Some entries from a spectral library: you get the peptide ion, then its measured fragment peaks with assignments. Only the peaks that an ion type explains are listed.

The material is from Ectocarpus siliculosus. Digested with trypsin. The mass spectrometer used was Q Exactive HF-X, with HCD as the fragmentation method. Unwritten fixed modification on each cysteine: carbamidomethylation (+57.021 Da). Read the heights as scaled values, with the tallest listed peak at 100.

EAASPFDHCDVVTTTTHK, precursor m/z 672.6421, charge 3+
147.113	23	y1
159.077	21	internal AS
173.092	44	a2
183.076	18	b2-H2O
201.087	30	b2
254.114	20	b3-H2O
266.160	15	y2-H2O
284.172	24	y2
341.145	28	b4-H2O
486.269	14	y4
587.318	27	y5
649.812	20	y11(2+)
688.364	79	y6
772.271	20	internal PFDHCD
787.435	31	y7
820.382	19	y14-H2O(2+)
829.386	100	y14(2+)
872.904	24	y15(2+)
908.424	25	y16(2+)
1112.409	28	b10-H2O
1161.557	17	y10
1211.471	20	b11-H2O
Probability correct: 99%

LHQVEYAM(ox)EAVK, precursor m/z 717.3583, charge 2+
110.072	12	Imm-H
129.102	9	y1-H2O
130.087	5	y1-NH3
136.076	4	Imm-Y
147.113	13	y1
223.155	20	a2
246.181	6	y2
251.150	100	b2
266.125	8	internal HQ
317.219	4	y3
379.209	35	b3
446.259	3	y4
478.278	6	b4
583.282	3	y10-H2O(2+)
593.296	4	y5
607.318	5	b5
628.816	9	y11-CH4SO(2+)
660.816	24	y11(2+)
664.332	5	y6
685.357	7	prec-CH4SO(2+)
763.398	3	y7-CH4SO
827.398	7	y7
892.440	6	y8-CH4SO
956.439	10	y8
991.509	10	y9-CH4SO
1055.507	15	y9
1119.567	14	y10-CH4SO
1165.560	3	y10-H2O
1166.542	8	y10-NH3
1183.566	21	y10
Probability correct: 99%

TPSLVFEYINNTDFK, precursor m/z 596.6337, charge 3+
129.102	17	y1-H2O
136.076	100	Imm-Y
147.113	14	y1
171.113	12	a2
201.124	7	internal SL
216.098	6	internal NT
229.094	8	internal NN
277.120	8	internal FE
280.165	7	internal PSL-H2O
294.181	34	y2
298.175	11	internal PSL
381.211	9	b4-H2O
397.243	12	internal PSLV
399.223	13	b4
409.206	9	y3
445.167	10	internal NNTD
470.298	8	a5
480.283	8	b5-H2O
498.292	25	b5
510.255	13	y4
624.298	18	y5
627.349	8	b6-H2O
645.362	12	b6
721.313	18	y6-NH3
738.341	75	y6
756.393	12	b7-H2O
774.403	30	b7
851.425	22	y7
919.459	9	b8-H2O
937.464	9	b8
1014.488	9	y8
Probability correct: 99%

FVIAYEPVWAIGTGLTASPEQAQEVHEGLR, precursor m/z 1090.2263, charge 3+
247.144	100	b2
293.114	15	internal YE
345.222	16	y3
360.229	47	b3
383.209	16	internal PVW
431.266	37	b4
454.245	47	internal PVWA
474.270	16	y4
567.332	25	internal PVWAI
611.327	40	y5
710.396	17	y6
723.372	15	b6
839.440	16	y7
967.490	16	y8
990.493	35	y19(2+)
1038.526	24	y9
1047.031	20	y20(2+)
1082.553	26	y21(2+)
1166.590	17	y10
1175.609	39	y22(2+)
1176.593	23	b10
1273.657	86	y24(2+)
1392.688	88	y12
1419.712	15	y26(2+)
1455.242	15	y27(2+)
1479.718	50	y13
1550.751	27	y14
1651.811	39	y15
1821.917	27	y17
1979.980	52	y19
2093.047	18	y20
Probability correct: 99%